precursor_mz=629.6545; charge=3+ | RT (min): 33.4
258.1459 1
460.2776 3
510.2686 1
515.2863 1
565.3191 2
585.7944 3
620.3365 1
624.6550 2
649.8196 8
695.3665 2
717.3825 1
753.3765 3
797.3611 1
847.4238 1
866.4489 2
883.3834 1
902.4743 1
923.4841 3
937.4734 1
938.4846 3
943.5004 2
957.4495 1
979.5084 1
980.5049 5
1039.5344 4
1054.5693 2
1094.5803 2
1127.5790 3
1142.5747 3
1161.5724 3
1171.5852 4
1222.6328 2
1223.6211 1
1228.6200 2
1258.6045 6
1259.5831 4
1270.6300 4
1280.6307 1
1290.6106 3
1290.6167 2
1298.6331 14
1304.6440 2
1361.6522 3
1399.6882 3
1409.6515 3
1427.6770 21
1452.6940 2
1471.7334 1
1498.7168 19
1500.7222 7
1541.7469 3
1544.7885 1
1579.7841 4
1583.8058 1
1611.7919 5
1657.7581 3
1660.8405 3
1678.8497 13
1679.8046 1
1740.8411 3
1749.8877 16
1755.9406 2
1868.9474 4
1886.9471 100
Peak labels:
460.28	y4
717.38	y6
1579.78	y13
1678.85	y14
1749.89	y15
565.32	b5
938.48	b8
1039.53	b9
585.79	b10++
1298.63	b11
649.82	b11++
1427.68	b12
1498.72	b13
1611.79	b14
1740.84	b15
258.15	y2-H2O
1660.84	y14-H2O
866.45	y15-H2O++
695.37	b6-NH3
1280.63	b11-H2O
1399.69	a12
1583.81	a14
1886.95	precursor
ID: HAVTRFPETMQEALEK
Probability: 99%
Alternatives: none close
Precursor error: +3.2 ppm | Backbone bonds with an ion: 12 of 15 | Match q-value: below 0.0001 | From protein: Beta-ketoacyl-[acyl-carrier-protein] synthase III (fabH, A0A3M7TEI9) | Position in protein: 238-253 | Organism: Chryseobacterium nematophagum | Precursor neutral mass: 1885.942 Da | Order not shown by the fragments: T4-R5, F6-E8

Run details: organism=Chryseobacterium nematophagum. Digest: trypsin. Data acquired on timsTOF HT.